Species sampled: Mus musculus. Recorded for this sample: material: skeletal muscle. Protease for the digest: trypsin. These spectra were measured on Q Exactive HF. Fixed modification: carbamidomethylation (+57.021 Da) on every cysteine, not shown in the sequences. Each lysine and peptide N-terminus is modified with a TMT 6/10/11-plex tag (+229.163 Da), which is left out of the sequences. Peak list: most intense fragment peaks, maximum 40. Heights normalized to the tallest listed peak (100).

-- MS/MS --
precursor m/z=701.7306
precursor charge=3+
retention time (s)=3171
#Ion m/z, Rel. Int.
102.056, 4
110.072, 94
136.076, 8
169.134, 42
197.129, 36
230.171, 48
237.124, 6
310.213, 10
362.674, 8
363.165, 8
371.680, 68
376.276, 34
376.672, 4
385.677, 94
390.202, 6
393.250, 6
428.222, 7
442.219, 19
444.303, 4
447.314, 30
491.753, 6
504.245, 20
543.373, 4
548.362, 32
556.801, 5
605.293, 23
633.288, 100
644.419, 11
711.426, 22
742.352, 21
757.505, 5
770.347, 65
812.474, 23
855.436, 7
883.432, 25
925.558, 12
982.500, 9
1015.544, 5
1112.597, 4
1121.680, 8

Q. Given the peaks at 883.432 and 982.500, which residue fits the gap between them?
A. Taking the difference yields 99.068, in agreement with valine (V), residue mass 99.068.

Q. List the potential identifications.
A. CNEHLVPVLTYTAK
Match probability: 99%

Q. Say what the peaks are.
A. E immonium at 102.06 | H immonium at 110.07 | Y immonium at 136.08 | internal VP-CO at 169.13 | internal VP at 197.13 | whole tag at 230.17 | internal LVP at 310.21 | y1 at 376.28 | b4-H2O++ at 376.67 | b4++ at 385.68 | b1 at 390.20 | b5++ at 442.22 | y2 at 447.31 | b6++ at 491.75 | b2 at 504.25 | y3 at 548.36 | a3 at 605.29 | b3 at 633.29 | y4 at 711.43 | a4 at 742.35 | b4 at 770.35 | y5 at 812.47 | a5 at 855.44 | b5 at 883.43 | y6 at 925.56 | b6 at 982.50 | y8 at 1121.68

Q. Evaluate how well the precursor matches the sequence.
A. The theoretical m/z is 701.7273, which gives an error of +4.7 ppm.

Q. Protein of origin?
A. Titin (Ttn, A2ASS6), residues 16418 to 16431.